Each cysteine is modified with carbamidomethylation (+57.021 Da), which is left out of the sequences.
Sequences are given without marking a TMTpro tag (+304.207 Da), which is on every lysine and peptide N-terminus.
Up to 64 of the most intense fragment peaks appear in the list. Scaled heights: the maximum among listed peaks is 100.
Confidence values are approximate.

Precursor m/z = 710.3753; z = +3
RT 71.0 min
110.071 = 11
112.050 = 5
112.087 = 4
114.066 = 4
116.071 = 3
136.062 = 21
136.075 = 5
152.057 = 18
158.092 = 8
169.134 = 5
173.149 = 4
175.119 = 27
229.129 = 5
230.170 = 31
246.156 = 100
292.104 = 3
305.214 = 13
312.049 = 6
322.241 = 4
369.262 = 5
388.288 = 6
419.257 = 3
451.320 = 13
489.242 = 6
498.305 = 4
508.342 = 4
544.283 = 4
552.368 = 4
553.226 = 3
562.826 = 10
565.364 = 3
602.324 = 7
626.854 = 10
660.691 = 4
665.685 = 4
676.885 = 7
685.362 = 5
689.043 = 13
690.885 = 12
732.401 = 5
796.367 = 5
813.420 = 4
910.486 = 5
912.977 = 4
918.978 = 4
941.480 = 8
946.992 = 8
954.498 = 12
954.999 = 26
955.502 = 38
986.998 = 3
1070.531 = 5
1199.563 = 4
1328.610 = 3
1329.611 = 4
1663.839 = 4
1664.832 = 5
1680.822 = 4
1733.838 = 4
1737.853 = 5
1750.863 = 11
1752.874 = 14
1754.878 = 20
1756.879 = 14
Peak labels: {"175.119": "y1 +R", "246.156": "y2 +A", "489.242": "y4 +QD", "602.324": "y5 +L", "369.262": "b1++ +K", "498.305": "b3++ +EE", "562.826": "b4++ +E", "626.854": "b5++ +Q", "690.885": "b6++ +Q", "158.092": "y1-NH3", "229.129": "y2-NH3", "685.362": "y6-CH4SO", "813.420": "y7-CH4SO", "941.480": "y8-CH4SO", "1199.563": "y10-CH4SO", "1328.610": "y11-CH4SO", "689.043": "precursor-CH4SO+++", "112.087": "imm. R-NH3", "305.214": "intact tag", "1329.611": "y11-CH4SO isotope"}
Matches:
1. KEEEQQM(+15.99)LQDAR - almost certain
Chemical formula: C76[13C]14H151N21[15N]4O31S; Monoisotopic mass: 2128.1080 Da; Mass error: -1.8 ppm; Explained intensity: 40%; Cleavages seen: 9 of 11; Taxon: Homo sapiens; Stretches of unproven order: Q9-D10

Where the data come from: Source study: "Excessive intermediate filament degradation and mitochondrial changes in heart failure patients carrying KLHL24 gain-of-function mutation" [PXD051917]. The biological source of the sample is Homo sapiens. Cleaved with trypsin. Instrument: Orbitrap Exploris 480, HCD.